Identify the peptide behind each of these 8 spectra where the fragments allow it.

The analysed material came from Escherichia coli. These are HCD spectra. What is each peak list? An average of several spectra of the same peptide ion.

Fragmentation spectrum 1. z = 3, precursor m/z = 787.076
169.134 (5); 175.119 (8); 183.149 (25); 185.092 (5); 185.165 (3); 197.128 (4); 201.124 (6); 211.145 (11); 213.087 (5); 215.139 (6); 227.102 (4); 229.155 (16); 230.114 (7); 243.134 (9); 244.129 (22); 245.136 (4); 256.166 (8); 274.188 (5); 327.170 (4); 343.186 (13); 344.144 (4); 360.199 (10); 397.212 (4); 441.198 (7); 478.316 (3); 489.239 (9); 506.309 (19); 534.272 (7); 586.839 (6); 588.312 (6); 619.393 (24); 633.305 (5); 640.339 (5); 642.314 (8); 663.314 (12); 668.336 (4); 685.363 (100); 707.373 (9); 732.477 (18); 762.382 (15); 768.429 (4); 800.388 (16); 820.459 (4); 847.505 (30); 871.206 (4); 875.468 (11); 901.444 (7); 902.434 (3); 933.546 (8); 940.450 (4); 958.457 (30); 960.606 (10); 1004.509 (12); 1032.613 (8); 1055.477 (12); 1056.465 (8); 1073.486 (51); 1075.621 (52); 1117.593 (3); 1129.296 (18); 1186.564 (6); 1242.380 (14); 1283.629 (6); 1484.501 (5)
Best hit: VLLHLIDID[Carboxy]PIDGTDPVENAR
Confidence in the match: near certain, 99%
Other possibilities: none found
Matched intensity: 41%
Taxon: Escherichia coli
Peaks accounted for: 175.119 -> y(1); 185.165 -> a(2); 343.186 -> y(6) 2+; 360.199 -> y(3); 441.198 -> internal DPVE; 489.239 -> y(4); 588.312 -> y(5); 633.305 -> y(12)-H2O 2+; 642.314 -> y(12) 2+; 668.336 -> y(6)-NH3; 685.363 -> y(6); 800.388 -> y(7); 901.444 -> y(8); 902.434 -> y(8) isotope; 940.450 -> y(9)-H2O; 958.457 -> y(9); 1055.477 -> y(10)-H2O; 1056.465 -> y(10)-NH3; 1073.486 -> y(10); 1186.564 -> y(11); 1283.629 -> y(12)

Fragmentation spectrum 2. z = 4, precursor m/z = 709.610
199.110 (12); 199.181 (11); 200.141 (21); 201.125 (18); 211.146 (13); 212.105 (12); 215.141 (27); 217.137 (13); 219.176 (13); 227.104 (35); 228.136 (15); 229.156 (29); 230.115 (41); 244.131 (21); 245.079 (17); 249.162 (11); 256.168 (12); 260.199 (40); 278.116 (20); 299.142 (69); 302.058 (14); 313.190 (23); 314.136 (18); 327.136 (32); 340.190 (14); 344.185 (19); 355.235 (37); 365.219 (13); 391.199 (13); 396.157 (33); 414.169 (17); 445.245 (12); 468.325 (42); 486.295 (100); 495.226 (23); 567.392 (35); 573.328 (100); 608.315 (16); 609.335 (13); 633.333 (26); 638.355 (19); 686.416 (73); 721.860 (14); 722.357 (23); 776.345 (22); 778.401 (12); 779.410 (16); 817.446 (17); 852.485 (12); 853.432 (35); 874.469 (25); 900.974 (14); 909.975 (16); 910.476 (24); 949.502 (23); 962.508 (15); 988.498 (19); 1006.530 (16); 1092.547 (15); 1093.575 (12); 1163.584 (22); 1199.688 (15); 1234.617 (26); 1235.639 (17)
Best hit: YYSVIYN[Deamidated]LIDEVKAAMSGMLSPELK
Confidence in the match: near certain, 99%
Other possibilities: none found
Matched intensity: 55%
Taxon: Escherichia coli
Peaks accounted for: 199.110 -> internal PE-CO; 200.141 -> internal KA; 201.125 -> internal LS; 227.104 -> internal PE; 245.079 -> internal DE; 260.199 -> y(2); 299.142 -> a(2); 314.136 -> internal SPE; 327.136 -> b(2); 340.190 -> internal PEL; 396.157 -> b(3)-H2O; 414.169 -> b(3); 486.295 -> y(4); 495.226 -> b(4)-H2O; 573.328 -> y(5); 608.315 -> b(5)-H2O; 686.416 -> y(6); 817.446 -> y(7); 853.432 -> y(16) 2+; 874.469 -> y(8); 900.974 -> y(17)-H2O 2+; 909.975 -> y(17) 2+; 910.476 -> y(17) 2+ isotope; 1092.547 -> y(10); 1163.584 -> y(11); 1234.617 -> y(12); 1235.639 -> y(12) isotope

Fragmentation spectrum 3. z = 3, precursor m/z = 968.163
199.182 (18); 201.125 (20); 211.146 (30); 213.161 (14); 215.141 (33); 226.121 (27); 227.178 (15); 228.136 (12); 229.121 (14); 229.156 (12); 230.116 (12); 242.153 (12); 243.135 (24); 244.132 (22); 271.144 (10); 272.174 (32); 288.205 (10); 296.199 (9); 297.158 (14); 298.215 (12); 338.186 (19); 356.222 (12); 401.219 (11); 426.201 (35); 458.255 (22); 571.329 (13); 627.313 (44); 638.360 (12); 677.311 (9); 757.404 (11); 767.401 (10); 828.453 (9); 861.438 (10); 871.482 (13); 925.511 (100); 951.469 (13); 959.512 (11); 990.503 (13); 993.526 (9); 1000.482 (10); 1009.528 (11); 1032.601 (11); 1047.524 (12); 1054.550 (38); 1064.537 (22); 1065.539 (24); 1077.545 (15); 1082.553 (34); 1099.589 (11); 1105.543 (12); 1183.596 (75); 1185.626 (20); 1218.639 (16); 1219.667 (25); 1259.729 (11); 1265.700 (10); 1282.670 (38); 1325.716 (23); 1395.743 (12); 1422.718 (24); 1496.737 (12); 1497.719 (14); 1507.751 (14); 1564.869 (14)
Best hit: NGVTLNDGPTLPAGAELVEEPAWLWPR
Confidence in the match: very likely, 90%
Other possibilities: none found
Matched intensity: 45%
Peaks accounted for: 226.121 -> internal PAG; 271.144 -> b(3); 272.174 -> y(2); 297.158 -> internal PAGA; 426.201 -> internal PAGAE; 458.255 -> y(3); 571.329 -> y(4); 757.404 -> y(5); 828.453 -> y(6); 925.511 -> y(7); 951.469 -> b(10)-H2O; 1009.528 -> y(18)-NH3 2+; 1054.550 -> y(8); 1064.537 -> b(11)-H2O; 1065.539 -> b(11)-NH3; 1082.553 -> b(11); 1183.596 -> y(9); 1282.670 -> y(10); 1395.743 -> y(11); 1507.751 -> b(16)

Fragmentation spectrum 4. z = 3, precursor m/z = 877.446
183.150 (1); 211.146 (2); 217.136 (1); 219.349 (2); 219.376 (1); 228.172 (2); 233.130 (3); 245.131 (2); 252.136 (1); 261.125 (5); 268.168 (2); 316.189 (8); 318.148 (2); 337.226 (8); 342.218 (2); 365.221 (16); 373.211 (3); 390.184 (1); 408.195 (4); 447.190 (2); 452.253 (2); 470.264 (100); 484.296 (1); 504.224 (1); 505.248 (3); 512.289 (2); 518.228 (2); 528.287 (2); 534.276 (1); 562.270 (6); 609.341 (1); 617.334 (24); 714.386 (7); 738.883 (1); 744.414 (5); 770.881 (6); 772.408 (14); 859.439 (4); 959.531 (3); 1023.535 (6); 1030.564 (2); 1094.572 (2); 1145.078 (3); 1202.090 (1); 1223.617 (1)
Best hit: VKNPDAQQAIFQEMAKEIDQAAGK
Confidence in the match: toss-up, 60%
Other possibilities: none found
Peaks accounted for: 211.146 -> b(2)-NH3; 228.172 -> b(2); 342.218 -> b(3); 959.531 -> y(9); 1030.564 -> y(10); 1145.078 -> y(21) 2+; 1202.090 -> y(22) 2+

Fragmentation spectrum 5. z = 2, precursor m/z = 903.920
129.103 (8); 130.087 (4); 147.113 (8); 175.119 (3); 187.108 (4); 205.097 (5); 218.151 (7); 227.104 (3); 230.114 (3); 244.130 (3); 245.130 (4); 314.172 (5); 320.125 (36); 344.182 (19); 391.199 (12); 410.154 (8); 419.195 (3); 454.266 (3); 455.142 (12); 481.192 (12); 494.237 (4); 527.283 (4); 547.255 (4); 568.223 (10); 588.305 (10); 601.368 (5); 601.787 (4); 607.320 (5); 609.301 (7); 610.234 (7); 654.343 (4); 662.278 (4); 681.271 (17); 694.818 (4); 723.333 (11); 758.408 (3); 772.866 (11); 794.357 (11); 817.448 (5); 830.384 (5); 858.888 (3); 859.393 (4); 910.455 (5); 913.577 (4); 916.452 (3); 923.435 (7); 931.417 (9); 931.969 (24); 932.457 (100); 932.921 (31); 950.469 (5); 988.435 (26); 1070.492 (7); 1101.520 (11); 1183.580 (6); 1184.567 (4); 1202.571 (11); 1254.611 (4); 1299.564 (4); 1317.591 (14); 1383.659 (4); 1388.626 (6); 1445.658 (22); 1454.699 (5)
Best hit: FGDVGADTLGHIAEAC[Dioxidation]AK
Confidence in the match: near certain, 98%
Other possibilities: none found
Matched intensity: 22%
Taxon: Escherichia coli
Peaks accounted for: 129.103 -> y(1)-H2O; 130.087 -> y(1)-NH3; 147.113 -> y(1); 205.097 -> b(2); 218.151 -> y(2); 320.125 -> b(3); 391.199 -> a(4); 419.195 -> b(4); 547.255 -> b(6); 662.278 -> b(7); 694.818 -> y(14) 2+; 830.384 -> y(17) 2+; 931.417 -> y(9); 1070.492 -> b(11); 1183.580 -> b(12); 1184.567 -> b(12) isotope; 1254.611 -> b(13); 1383.659 -> b(14); 1454.699 -> b(15)

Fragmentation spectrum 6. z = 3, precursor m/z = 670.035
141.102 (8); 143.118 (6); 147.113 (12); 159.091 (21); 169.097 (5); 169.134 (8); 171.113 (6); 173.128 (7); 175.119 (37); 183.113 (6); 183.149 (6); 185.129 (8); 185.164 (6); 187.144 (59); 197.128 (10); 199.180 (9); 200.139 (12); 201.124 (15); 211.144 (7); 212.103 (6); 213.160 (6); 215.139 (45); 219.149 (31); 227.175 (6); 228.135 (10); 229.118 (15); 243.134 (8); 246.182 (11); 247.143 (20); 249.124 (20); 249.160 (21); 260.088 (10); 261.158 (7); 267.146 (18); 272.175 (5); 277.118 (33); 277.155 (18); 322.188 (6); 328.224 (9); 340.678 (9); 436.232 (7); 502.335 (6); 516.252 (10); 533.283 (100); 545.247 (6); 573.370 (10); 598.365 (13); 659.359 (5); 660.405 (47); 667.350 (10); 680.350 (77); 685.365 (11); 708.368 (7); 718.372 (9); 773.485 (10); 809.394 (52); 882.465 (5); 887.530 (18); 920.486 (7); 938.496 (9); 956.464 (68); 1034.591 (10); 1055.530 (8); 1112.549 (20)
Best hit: IYLAETPWFNISATIIR
Confidence in the match: near certain, 99%
Other possibilities: none found
Matched intensity: 21%
Taxon: Escherichia coli
Peaks accounted for: 159.091 -> imm. W; 175.119 -> y(1); 249.160 -> a(2); 277.155 -> b(2); 322.188 -> y(6)-NH3 2+; 328.224 -> internal TII; 502.335 -> y(4); 545.247 -> internal PWFN; 573.370 -> y(5); 659.359 -> y(11) 2+; 660.405 -> y(6); 773.485 -> y(7); 887.530 -> y(8); 1034.591 -> y(9)

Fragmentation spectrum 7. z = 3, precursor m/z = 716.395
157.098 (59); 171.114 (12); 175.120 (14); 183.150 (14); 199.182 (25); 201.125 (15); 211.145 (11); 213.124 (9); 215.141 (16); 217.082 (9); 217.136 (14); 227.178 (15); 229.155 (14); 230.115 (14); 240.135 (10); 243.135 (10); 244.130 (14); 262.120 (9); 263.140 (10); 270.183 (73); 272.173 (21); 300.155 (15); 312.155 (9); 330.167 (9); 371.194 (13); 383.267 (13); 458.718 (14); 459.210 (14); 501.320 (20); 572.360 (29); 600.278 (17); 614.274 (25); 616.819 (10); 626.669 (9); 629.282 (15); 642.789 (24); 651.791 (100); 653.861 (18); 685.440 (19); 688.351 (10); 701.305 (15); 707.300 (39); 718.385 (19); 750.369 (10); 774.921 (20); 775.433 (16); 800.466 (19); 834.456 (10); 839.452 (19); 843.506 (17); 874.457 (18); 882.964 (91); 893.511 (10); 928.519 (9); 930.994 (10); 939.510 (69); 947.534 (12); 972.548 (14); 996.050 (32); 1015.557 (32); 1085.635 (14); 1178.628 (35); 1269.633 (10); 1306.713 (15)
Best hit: [Carbamyl]-IIISELEKYSQDLATKPR
Confidence in the match: near certain, 99%
Other possibilities: none found
Matched intensity: 62%
Taxon: Escherichia coli
Peaks accounted for: 157.098 -> b(1); 175.120 -> y(1); 199.182 -> internal II-CO; 201.125 -> internal IS; 215.141 -> internal EL-CO; 217.082 -> internal SE; 227.178 -> internal II; 243.135 -> internal EL; 270.183 -> b(2); 272.173 -> y(2); 300.155 -> internal DLA; 312.155 -> internal ISE-H2O; 330.167 -> internal ISE; 383.267 -> b(3); 459.210 -> internal SELE; 501.320 -> y(4); 572.360 -> y(5); 626.669 -> y(16) 3+; 653.861 -> y(11) 2+; 685.440 -> y(6); 718.385 -> y(12) 2+; 774.921 -> y(13) 2+; 775.433 -> y(13) 2+ isotope; 800.466 -> y(7); 839.452 -> y(14) 2+; 874.457 -> b(15) 2+; 882.964 -> y(15) 2+; 928.519 -> y(8); 930.994 -> y(16)-NH3 2+; 939.510 -> y(16) 2+; 996.050 -> y(17) 2+; 1015.557 -> y(9); 1178.628 -> y(10); 1306.713 -> y(11)

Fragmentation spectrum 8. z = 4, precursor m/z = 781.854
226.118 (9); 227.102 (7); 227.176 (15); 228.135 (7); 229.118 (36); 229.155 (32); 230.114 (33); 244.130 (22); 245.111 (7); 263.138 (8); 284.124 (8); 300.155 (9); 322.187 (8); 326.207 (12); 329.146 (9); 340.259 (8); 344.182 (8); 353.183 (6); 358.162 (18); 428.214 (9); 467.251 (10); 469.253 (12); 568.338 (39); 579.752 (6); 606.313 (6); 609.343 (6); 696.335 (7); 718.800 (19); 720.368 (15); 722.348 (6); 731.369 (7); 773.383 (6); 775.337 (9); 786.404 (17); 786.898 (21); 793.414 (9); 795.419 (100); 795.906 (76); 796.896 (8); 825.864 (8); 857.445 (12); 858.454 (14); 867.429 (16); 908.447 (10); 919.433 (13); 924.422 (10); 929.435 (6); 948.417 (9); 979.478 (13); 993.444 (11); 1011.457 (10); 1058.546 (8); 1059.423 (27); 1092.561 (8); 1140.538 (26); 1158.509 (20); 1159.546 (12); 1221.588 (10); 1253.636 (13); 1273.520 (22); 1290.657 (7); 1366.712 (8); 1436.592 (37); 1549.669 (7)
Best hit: DLELGGHMASFQSSATIYDVC[Dioxidation]FNHFFR
Confidence in the match: very likely, 90%
Other possibilities: none found
Matched intensity: 19%
Taxon: Escherichia coli
Peaks accounted for: 228.135 -> internal LGG; 229.118 -> b(2); 300.155 -> internal ELG; 322.187 -> y(2); 358.162 -> b(3); 469.253 -> y(3); 606.313 -> y(4); 720.368 -> y(5); 722.348 -> b(7); 867.429 -> y(6); 924.422 -> b(9); 993.444 -> b(10)-H2O; 1011.457 -> b(10); 1158.509 -> b(11)